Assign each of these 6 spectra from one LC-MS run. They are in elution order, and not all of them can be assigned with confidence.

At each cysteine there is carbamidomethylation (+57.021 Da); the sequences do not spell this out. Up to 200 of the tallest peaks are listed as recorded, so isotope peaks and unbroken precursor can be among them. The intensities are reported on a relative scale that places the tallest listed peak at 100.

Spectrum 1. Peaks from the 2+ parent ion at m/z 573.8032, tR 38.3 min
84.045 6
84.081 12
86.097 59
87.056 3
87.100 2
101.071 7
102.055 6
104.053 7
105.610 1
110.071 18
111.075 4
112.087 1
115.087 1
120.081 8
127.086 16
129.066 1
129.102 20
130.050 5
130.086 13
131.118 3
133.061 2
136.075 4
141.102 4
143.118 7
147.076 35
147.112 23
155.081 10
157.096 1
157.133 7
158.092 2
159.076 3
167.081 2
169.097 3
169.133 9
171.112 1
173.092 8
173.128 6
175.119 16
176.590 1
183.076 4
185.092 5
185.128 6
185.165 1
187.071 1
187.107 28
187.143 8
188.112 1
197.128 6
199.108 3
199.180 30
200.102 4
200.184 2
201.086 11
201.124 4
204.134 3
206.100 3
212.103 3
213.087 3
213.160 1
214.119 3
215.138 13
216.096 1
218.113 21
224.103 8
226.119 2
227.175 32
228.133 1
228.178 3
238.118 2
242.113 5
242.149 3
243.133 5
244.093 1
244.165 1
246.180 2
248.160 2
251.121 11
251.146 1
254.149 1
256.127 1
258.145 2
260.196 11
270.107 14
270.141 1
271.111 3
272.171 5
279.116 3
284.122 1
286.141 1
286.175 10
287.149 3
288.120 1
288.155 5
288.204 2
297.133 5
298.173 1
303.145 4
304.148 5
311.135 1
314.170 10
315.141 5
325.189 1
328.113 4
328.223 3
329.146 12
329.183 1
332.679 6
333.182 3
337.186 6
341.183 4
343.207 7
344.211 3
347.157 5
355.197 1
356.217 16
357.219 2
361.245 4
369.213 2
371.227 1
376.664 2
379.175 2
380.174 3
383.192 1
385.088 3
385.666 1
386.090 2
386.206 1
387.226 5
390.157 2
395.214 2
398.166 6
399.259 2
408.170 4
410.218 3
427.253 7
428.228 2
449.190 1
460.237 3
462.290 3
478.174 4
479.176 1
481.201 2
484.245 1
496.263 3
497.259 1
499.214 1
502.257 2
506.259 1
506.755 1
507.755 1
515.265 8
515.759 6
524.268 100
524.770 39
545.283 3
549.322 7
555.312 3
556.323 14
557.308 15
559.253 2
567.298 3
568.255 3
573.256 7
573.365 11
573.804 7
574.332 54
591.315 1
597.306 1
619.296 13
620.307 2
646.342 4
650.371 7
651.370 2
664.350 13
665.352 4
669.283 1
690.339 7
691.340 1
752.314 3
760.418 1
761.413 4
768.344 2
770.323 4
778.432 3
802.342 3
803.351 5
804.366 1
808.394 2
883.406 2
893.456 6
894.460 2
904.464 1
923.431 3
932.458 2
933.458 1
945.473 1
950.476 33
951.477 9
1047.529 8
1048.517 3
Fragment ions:
* 147.112 = y1
* 260.196 = y2
* 361.245 = y3
* 462.290 = y4
* 549.322 = y5
* 650.371 = y6
* 778.432 = y7
* 893.456 = y8
* 950.476 = y9
* 1047.529 = y10
* 524.268 = y10 2+
* 197.128 = b2
* 254.149 = b3
* 129.102 = y1-H2O
* 130.086 = y1-NH3
* 760.418 = y7-H2O
* 932.458 = y9-H2O
* 515.265 = y10-H2O 2+
* 515.759 = y10-NH3 2+
* 768.344 = b8-H2O
* 169.133 = a2
* 573.804 = parent 2+
* 270.107 = internal-PGN(+0.98)
* 398.166 = internal-PGN(+0.98)Q
* 499.214 = internal-PGN(+0.98)QT
* 84.045 = imm. Q-NH3
* 84.081 = imm. K-NH3
* 86.097 = imm. L/I
* 101.071 = imm. Q
* 87.100 = imm. L/I 13C
* 271.111 = internal-PGN(+0.98) 13C
* 524.770 = y10 2+ 13C
* 651.370 = y6 13C
* 894.460 = y8 13C
* 933.458 = y9-H2O 13C
* 951.477 = y9 13C
First choice: VPGN(+0.98)QTSTTLK
Assignment confidence: very likely, 95%
Runners-up: n/a
Mods: deamidation on N4
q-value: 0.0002
Source protein: Neural cell adhesion molecule L1 (L1cam, P11627)
Protein's organism: Mus musculus
Observed mass: 1145.592 Da

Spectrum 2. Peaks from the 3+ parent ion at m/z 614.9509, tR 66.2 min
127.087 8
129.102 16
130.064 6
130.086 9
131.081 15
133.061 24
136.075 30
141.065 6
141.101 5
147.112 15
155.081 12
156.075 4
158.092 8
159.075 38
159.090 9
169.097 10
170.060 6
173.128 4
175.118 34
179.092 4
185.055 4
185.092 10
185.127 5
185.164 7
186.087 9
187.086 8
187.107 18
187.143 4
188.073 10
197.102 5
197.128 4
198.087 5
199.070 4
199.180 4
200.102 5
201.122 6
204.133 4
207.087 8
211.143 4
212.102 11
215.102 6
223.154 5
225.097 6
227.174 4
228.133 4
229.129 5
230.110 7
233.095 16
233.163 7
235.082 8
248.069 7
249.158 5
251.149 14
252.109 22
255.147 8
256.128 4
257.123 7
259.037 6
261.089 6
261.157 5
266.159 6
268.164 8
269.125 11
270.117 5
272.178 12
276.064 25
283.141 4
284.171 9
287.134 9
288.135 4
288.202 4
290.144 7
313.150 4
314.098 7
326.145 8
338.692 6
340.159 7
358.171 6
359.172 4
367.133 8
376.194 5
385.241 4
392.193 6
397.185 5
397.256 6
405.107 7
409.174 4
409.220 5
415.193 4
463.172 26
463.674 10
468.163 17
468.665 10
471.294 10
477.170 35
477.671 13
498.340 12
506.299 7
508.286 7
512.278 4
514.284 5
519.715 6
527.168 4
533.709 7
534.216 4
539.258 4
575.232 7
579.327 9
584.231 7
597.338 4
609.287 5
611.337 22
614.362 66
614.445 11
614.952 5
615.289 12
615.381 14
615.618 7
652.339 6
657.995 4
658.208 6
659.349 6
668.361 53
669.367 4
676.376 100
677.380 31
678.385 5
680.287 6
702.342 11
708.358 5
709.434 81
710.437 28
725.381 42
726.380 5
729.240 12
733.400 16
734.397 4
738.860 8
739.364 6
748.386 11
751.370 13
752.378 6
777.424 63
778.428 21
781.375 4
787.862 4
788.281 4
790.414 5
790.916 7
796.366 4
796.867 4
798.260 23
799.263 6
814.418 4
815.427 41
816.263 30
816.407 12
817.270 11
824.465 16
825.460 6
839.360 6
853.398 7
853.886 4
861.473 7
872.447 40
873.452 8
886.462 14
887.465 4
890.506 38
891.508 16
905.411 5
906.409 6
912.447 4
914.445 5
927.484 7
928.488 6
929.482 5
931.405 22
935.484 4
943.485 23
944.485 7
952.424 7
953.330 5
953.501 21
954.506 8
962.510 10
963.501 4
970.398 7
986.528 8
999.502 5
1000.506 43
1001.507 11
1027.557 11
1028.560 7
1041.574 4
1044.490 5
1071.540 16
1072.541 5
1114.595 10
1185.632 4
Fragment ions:
* 175.118 = y1
* 409.220 = y3
* 508.286 = y4
* 579.327 = y5
* 676.376 = y6
* 338.692 = y6 2+
* 777.424 = y7
* 890.506 = y8
* 1027.557 = y9
* 514.284 = y9 2+
* 1114.595 = y10
* 1185.632 = y11
* 738.860 = y13 2+
* 796.366 = y14 2+
* 853.398 = y15 2+
* 252.109 = b2
* 367.133 = b3
* 527.168 = b4
* 658.208 = b5
* 729.240 = b6
* 816.263 = b7
* 953.330 = b8
* 477.170 = b8 2+
* 533.709 = b9 2+
* 584.231 = b10 2+
* 158.092 = y1-NH3
* 229.129 = y2-NH3
* 392.193 = y3-NH3
* 659.349 = y6-NH3
* 787.862 = y14-NH3 2+
* 235.082 = b2-NH3
* 798.260 = b7-H2O
* 468.163 = b8-H2O 2+
* 575.232 = b10-H2O 2+
* 788.281 = a7
* 614.952 = parent 3+
* 268.164 = internal-PAV
* 136.075 = imm. Y
* 468.665 = b8-H2O 2+ 13C
* 477.671 = b8 2+ 13C
* 677.380 = y6 13C
* 678.385 = y6 13C2
* 739.364 = y13 2+ 13C
* 778.428 = y7 13C
* 796.867 = y14 2+ 13C
* 799.263 = b7-H2O 13C
* 817.270 = b7 13C
* 891.508 = y8 13C
* 1028.560 = y9 13C
First choice: HNN(+0.98)CMASHLTPAVYAR
Assignment confidence: near certain, 98%
Runners-up: n/a
Mods: deamidation on N3
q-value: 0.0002
Source protein: Creatine kinase U-type, mitochondrial (Ckmt1, P30275)
Protein's organism: Mus musculus
Observed mass: 1841.831 Da

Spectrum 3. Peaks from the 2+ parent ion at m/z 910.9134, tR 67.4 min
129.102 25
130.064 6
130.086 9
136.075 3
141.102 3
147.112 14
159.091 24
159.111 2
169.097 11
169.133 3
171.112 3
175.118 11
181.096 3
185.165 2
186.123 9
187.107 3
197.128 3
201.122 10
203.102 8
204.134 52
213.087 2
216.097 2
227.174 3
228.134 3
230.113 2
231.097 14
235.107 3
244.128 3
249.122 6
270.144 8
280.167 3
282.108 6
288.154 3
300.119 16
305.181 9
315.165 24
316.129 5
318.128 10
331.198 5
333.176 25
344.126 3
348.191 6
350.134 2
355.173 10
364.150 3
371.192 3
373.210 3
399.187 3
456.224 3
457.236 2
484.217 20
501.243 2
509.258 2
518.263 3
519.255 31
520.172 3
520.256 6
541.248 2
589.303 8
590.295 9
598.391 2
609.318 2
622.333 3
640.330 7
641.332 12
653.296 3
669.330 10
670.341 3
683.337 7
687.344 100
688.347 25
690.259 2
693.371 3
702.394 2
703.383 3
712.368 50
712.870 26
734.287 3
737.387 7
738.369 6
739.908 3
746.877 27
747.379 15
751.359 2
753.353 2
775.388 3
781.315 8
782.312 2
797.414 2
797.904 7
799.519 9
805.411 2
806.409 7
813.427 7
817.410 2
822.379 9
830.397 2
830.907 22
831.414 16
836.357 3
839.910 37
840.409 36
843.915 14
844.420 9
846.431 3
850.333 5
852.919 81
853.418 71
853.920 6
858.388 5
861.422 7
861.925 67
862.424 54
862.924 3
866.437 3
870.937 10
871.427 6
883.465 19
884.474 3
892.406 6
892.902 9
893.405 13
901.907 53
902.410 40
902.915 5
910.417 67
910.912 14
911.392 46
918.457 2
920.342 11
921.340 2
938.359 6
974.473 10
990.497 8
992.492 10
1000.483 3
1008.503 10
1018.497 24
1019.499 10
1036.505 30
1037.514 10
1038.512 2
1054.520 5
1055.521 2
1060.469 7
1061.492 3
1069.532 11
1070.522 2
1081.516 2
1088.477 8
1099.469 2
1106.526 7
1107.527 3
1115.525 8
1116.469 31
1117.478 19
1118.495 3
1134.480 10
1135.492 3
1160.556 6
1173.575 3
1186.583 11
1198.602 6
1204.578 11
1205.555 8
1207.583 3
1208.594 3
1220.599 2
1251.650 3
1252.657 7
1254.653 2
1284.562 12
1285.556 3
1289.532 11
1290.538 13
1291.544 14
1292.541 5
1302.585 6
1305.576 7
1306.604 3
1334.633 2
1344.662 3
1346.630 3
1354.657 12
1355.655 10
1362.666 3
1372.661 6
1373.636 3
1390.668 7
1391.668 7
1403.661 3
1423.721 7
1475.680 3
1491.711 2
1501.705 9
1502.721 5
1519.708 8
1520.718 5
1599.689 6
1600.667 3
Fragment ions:
* 147.112 = y1
* 204.134 = y2
* 333.176 = y3
* 519.255 = y4
* 590.295 = y5
* 687.344 = y6
* 883.465 = y8
* 1069.532 = y10
* 1423.721 = y13
* 712.368 = y13 2+
* 231.097 = b2
* 938.359 = b8
* 1134.480 = b10
* 129.102 = y1-H2O
* 130.086 = y1-NH3
* 186.123 = y2-H2O
* 187.107 = y2-NH3
* 315.165 = y3-H2O
* 501.243 = y4-H2O
* 669.330 = y6-H2O
* 866.437 = y8-NH3
* 746.877 = y14-H3PO4 2+
* 213.087 = b2-H2O
* 300.119 = b3-H3PO4
* 734.287 = b6-H2O
* 920.342 = b8-H2O
* 1036.505 = b10-H3PO4
* 1116.469 = b10-H2O
* 1284.562 = b12-H2O
* 1390.668 = b13-H3PO4
* 1519.708 = b14-H3PO4
* 1599.689 = b14-H2O
* 1600.667 = b14-NH3
* 203.102 = a2
* 861.925 = parent-H3PO4 2+
* 901.907 = parent-H2O 2+
* 910.912 = parent 2+
* 141.102 = internal-PA-CO
* 169.097 = internal-PA
* 169.133 = internal-PV-CO
* 197.128 = internal-PV
* 316.129 = internal-WE
* 355.173 = internal-PAW
* 484.217 = internal-PAWE
* 159.091 = imm. W
* 520.256 = y4 13C
* 688.347 = y6 13C
* 712.870 = y13 2+ 13C
* 747.379 = y14-H3PO4 2+ 13C
* 862.424 = parent-H3PO4 2+ 13C
* 862.924 = parent-H3PO4 2+ 13C2
* 884.474 = y8 13C
* 902.410 = parent-H2O 2+ 13C
* 902.915 = parent-H2O 2+ 13C2
* 921.340 = b8-H2O 13C
* 1037.514 = b10-H3PO4 13C
* 1038.512 = b10-H3PO4 13C2
* 1117.478 = b10-H2O 13C
* 1135.492 = b10 13C
* 1285.556 = b12-H2O 13C
* 1391.668 = b13-H3PO4 13C
* 1520.718 = b14-H3PO4 13C
First choice: ETS(+79.97)PTRGEPVPAWEGK
Assignment confidence: near certain, 99%
Runners-up: n/a
Mods: phosphorylation on S3
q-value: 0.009
Source protein: Microtubule-associated protein 1A (Map1a, Q9QYR6)
Protein's organism: Mus musculus
Observed mass: 1819.812 Da

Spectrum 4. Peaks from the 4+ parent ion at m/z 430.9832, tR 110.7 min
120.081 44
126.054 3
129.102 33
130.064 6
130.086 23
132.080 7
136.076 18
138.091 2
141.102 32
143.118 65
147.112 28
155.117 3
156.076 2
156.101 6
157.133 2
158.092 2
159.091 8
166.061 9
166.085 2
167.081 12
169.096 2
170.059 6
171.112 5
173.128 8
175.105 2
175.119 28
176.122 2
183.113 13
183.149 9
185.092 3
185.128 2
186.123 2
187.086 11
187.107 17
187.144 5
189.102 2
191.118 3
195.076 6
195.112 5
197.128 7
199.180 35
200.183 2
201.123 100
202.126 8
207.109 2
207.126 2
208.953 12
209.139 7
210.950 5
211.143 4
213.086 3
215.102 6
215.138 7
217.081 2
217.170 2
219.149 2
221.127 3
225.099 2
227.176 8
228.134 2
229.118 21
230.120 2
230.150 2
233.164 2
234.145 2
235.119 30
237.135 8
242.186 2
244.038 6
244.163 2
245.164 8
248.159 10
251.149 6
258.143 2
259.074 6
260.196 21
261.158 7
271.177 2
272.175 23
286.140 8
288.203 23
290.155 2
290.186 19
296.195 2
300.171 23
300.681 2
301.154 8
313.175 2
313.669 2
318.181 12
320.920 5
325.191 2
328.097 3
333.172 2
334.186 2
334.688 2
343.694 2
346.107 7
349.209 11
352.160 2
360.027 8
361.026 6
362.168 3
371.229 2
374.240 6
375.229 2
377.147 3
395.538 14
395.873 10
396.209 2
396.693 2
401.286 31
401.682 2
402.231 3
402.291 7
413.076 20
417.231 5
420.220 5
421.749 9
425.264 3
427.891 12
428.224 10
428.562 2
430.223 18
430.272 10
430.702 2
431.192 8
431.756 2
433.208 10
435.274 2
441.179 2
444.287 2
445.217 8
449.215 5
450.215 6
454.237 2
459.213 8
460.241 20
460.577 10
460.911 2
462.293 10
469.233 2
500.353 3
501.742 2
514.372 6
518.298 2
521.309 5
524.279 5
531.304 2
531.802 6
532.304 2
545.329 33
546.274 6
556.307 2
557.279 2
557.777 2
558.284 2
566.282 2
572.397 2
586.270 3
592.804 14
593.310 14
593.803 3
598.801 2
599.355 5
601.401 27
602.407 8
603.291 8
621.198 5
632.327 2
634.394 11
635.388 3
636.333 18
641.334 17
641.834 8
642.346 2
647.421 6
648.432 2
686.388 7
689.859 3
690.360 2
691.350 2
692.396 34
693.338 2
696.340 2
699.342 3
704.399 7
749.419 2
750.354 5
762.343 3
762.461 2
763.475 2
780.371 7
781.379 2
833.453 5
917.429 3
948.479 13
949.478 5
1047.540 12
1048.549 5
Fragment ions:
* 147.112 = y1
* 248.159 = y2
* 349.209 = y3
* 175.105 = y3 2+
* 462.293 = y4
* 599.355 = y5
* 686.388 = y6
* 343.694 = y6 2+
* 833.453 = y7
* 417.231 = y7 2+
* 948.479 = y8
* 1047.540 = y9
* 524.279 = y9 2+
* 592.804 = y10 2+
* 395.538 = y10 3+
* 641.334 = y11 2+
* 427.891 = y11 3+
* 689.859 = y12 2+
* 460.241 = y12 3+
* 229.118 = b2
* 420.220 = b11 3+
* 129.102 = y1-H2O
* 130.086 = y1-NH3
* 230.150 = y2-H2O
* 444.287 = y4-H2O
* 632.327 = y11-H2O 2+
* 518.298 = b5-H2O
* 201.123 = a2
* 334.186 = internal-PHV
* 352.160 = internal-HVN(+0.98)
* 449.215 = internal-PHVN(+0.98)
* 693.338 = internal-PPHVN(+0.98)F
* 120.081 = imm. F
* 202.126 = a2 13C
* 230.120 = b2 13C
* 395.873 = y10 3+ 13C
* 396.209 = y10 3+ 13C2
* 428.224 = y11 3+ 13C
* 428.562 = y11 3+ 13C2
* 460.577 = y12 3+ 13C
* 460.911 = y12 3+ 13C2
* 593.310 = y10 2+ 13C
* 641.834 = y11 2+ 13C
* 690.360 = y12 2+ 13C
* 949.478 = y8 13C
* 1048.549 = y9 13C
First choice: DLIPPHVN(+0.98)FSHLTTK as its M+1 isotope
Assignment confidence: very likely, 90%
Runners-up: n/a
Mods: deamidation on N8
Source protein: Sodium-dependent neutral amino acid transporter SLC6A17 (Slc6a17, Q8BJI1)
Protein's organism: Mus musculus
Observed mass: 1719.904 Da (M+1 peak)

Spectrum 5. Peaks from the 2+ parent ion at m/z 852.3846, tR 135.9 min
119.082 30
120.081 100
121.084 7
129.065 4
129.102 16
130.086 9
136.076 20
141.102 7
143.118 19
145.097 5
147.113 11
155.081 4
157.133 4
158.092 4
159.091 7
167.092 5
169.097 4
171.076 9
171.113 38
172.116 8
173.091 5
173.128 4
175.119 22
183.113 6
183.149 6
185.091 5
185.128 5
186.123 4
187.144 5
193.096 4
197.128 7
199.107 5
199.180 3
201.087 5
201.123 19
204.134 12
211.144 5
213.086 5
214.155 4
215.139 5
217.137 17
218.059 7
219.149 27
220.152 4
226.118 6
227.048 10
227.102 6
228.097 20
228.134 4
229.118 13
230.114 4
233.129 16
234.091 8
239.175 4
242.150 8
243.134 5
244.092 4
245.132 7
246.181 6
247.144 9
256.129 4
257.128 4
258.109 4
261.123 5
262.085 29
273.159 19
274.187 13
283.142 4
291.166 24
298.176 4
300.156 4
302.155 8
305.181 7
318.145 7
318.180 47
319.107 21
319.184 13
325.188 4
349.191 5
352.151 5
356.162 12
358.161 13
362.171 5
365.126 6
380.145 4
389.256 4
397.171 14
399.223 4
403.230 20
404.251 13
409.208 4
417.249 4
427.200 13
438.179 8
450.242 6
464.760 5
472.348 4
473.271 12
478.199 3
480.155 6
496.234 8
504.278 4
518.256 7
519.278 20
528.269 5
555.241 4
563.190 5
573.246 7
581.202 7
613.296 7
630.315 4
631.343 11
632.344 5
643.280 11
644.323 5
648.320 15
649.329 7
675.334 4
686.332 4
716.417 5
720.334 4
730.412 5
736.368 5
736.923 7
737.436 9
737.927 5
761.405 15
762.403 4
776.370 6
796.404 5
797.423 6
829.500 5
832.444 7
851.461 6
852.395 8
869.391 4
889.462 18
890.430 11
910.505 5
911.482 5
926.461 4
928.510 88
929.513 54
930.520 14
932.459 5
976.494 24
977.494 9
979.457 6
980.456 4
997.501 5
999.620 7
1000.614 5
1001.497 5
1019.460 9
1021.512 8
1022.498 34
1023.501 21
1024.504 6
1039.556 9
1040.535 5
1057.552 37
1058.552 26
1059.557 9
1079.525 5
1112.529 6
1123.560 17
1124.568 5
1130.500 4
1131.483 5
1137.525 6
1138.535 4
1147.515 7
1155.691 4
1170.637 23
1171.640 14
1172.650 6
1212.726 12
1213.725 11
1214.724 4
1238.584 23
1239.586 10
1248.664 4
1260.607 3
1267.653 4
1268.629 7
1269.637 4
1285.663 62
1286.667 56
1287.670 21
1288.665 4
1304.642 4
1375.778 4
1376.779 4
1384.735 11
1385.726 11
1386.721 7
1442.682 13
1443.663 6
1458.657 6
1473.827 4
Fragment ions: -
First choice: unknown
Observed mass: 1702.755 Da

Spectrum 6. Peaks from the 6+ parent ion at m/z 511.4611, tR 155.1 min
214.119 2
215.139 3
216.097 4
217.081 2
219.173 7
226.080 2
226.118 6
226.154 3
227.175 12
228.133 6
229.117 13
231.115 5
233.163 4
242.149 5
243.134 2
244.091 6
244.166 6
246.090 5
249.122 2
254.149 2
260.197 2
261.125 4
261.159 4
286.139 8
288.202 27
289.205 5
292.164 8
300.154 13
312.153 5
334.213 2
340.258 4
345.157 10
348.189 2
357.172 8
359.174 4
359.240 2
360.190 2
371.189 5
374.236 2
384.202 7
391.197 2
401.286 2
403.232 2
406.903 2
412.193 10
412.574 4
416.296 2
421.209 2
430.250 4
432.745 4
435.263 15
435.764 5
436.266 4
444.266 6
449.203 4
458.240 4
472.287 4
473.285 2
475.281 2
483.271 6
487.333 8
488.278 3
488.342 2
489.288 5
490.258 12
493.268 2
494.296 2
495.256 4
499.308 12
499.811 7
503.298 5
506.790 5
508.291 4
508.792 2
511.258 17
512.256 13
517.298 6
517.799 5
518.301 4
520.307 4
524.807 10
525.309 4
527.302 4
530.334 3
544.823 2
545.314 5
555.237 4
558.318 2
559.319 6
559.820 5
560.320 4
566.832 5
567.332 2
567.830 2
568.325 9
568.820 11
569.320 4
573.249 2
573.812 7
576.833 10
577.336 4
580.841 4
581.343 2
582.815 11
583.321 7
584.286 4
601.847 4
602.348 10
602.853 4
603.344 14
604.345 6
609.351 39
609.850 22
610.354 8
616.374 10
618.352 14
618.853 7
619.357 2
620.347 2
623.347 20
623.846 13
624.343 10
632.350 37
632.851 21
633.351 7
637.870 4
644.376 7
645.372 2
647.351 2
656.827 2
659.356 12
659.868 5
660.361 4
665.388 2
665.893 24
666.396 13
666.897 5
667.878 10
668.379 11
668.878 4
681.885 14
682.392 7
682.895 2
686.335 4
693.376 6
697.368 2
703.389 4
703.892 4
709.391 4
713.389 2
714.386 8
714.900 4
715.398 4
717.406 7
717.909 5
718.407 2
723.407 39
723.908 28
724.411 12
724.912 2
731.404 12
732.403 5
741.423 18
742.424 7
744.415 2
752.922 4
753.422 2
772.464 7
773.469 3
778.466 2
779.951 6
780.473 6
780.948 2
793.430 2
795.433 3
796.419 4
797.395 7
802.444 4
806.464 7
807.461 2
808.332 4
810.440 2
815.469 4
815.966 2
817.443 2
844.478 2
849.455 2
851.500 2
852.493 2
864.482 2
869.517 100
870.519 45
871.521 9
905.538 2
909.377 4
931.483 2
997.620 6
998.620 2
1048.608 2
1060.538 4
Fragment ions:
* 416.296 = y3
* 487.333 = y4
* 616.374 = y5
* 772.464 = y7
* 869.517 = y8
* 435.263 = y8 2+
* 997.620 = y9
* 499.308 = y9 2+
* 580.841 = y10 2+
* 609.351 = y11 2+
* 665.893 = y12 2+
* 444.266 = y12 3+
* 723.407 = y13 2+
* 779.951 = y14 2+
* 815.469 = y15 2+
* 231.115 = b2
* 345.157 = b3
* 458.240 = b4
* 864.482 = b7
* 432.745 = b7 2+
* 489.288 = b8 2+
* 1048.608 = b9
* 524.807 = b9 2+
* 568.325 = b10 2+
* 632.350 = b11 2+
* 681.885 = b12 2+
* 717.406 = b13 2+
* 752.922 = b14 2+
* 851.500 = y8-H2O
* 852.493 = y8-NH3
* 714.900 = y13-NH3 2+
* 806.464 = y15-H2O 2+
* 559.319 = b10-H2O 2+
* 623.347 = b11-H2O 2+
* 744.415 = b14-NH3 2+
* 430.250 = a4
* 508.291 = parent-H2O 6+
* 216.097 = internal-SQ
* 226.154 = internal-KP
* 227.175 = internal-IL
* 228.133 = internal-NI
* 229.117 = internal-LD
* 242.149 = internal-VAA
* 246.090 = internal-MN
* 254.149 = internal-PGV
* 286.139 = internal-DLG
* 292.164 = internal-YK
* 300.154 = internal-ALD
* 359.174 = internal-MNI
* 371.189 = internal-AALD
* 449.203 = internal-DLGY
* 435.764 = y8 2+ 13C
* 436.266 = y8 2+ 13C2
* 499.811 = y9 2+ 13C
* 525.309 = b9 2+ 13C
* 559.820 = b10-H2O 2+ 13C
* 560.320 = b10-H2O 2+ 13C2
* 581.343 = y10 2+ 13C
* 609.850 = y11 2+ 13C
* 610.354 = y11 2+ 13C2
* 623.846 = b11-H2O 2+ 13C
* 624.343 = b11-H2O 2+ 13C2
* 632.851 = b11 2+ 13C
* 633.351 = b11 2+ 13C2
* 666.396 = y12 2+ 13C
* 666.897 = y12 2+ 13C2
* 682.392 = b12 2+ 13C
* 682.895 = b12 2+ 13C2
* 715.398 = y13-NH3 2+ 13C
* 717.909 = b13 2+ 13C
* 718.407 = b13 2+ 13C2
* 723.908 = y13 2+ 13C
* 724.411 = y13 2+ 13C2
* 724.912 = y13 2+ 13C3
* 753.422 = b14 2+ 13C
* 773.469 = y7 13C
* 815.966 = y15 2+ 13C
* 870.519 = y8 13C
* 871.521 = y8 13C2
* 998.620 = y9 13C
First choice: VMNILHRIASQVAALDLGYKPGVEAIRK as its M+1 isotope
Assignment confidence: near certain, 99%
Runners-up: n/a
Mods: none
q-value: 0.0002
Source protein: NADH-ubiquinone oxidoreductase 75 kDa subunit, mitochondrial (Ndufs1, Q91VD9)
Protein's organism: Mus musculus
Observed mass: 3062.723 Da (M+1 peak)

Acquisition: The material is from Mus musculus. The proteins had been digested by trypsin. Recorded with HCD fragmentation (instrument: Q Exactive Plus).